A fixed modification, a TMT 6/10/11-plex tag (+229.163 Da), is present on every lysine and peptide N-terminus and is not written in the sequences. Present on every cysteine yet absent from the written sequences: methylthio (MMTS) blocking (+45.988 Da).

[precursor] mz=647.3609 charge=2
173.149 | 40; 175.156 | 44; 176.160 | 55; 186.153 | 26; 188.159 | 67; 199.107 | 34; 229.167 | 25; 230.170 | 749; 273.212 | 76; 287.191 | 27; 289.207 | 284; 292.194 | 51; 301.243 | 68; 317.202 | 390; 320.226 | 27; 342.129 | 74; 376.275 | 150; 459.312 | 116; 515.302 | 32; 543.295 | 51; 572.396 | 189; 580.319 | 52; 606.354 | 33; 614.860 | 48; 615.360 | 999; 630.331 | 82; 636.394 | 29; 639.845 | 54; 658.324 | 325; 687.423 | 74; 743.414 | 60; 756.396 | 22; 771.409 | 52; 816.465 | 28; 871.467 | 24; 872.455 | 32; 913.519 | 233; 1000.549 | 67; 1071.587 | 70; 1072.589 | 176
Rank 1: SPEDLM[Oxidation]K (95%)
Molecular formula: C50[13C]8H98N10[15N]2O18S
Backbone bonds with an ion: 5 of 6
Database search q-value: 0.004
Species: Oryctolagus cuniculus
Observed mass: 1292.707 Da
Order taken from the database: P2-E3
Assignments:
  615.36 precursor-CH4SO++
  230.17 cleaved tag
  317.20 b1
  658.32 b4
  289.21 a1
  913.52 y6-CH4SO
  572.40 y3-CH4SO
  376.28 y1
  459.31 y2-CH4SO
  630.33 a4
  342.13 internal PED
  687.42 y4-CH4SO
  743.41 a5
  771.41 b5
  543.30 b3
  515.30 a3
  636.39 y3
  816.47 y5-CH4SO

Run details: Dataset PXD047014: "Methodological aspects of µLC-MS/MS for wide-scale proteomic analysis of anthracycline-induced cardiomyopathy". Sample source (organism): Oryctolagus cuniculus. Conditions of this sample: strain: New Zealand White; material: left ventricular myocardium; tmt channels: daunorubicin-treated and saline control, 3 animals each. Enzymatic digestion was performed using trypsin. Instrument: Q Exactive (fragmentation by HCD).